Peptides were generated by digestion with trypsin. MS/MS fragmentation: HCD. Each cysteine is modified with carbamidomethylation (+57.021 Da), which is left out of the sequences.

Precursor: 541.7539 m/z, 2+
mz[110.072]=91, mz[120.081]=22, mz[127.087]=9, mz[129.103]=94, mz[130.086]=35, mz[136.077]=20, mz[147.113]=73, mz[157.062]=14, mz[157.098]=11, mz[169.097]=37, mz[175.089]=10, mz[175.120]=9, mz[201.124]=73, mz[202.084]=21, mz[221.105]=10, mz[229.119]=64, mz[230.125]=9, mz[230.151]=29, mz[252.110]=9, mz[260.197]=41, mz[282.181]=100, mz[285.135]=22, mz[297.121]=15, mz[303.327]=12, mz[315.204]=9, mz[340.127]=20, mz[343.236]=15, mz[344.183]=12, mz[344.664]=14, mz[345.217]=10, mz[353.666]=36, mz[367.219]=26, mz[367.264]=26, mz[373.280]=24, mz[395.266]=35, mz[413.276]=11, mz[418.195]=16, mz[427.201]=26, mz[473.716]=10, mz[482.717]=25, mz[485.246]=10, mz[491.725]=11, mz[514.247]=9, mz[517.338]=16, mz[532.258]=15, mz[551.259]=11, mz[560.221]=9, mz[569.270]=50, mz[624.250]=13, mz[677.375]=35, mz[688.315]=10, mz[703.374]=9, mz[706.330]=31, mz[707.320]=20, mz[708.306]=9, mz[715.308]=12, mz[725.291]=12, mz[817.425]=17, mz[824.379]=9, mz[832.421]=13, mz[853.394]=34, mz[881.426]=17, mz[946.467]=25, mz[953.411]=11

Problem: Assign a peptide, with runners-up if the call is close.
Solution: SNGM(+15.99)CGSIIK, firm, 99%

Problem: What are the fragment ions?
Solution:
mz,ion
147.113,y1 +K
260.197,y2 +I
373.280,y3 +I
517.338,y5 +GS
677.375,y6 +C
881.426,y8 +GM(+15.99)
202.084,b2 +SN
129.103,y1-H2O
130.086,y1-NH3
817.425,y8-CH4SO

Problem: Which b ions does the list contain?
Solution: b2.

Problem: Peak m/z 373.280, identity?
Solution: Identity of m/z 373.280: y3 - the last 3 residues (IIK), charge 1+.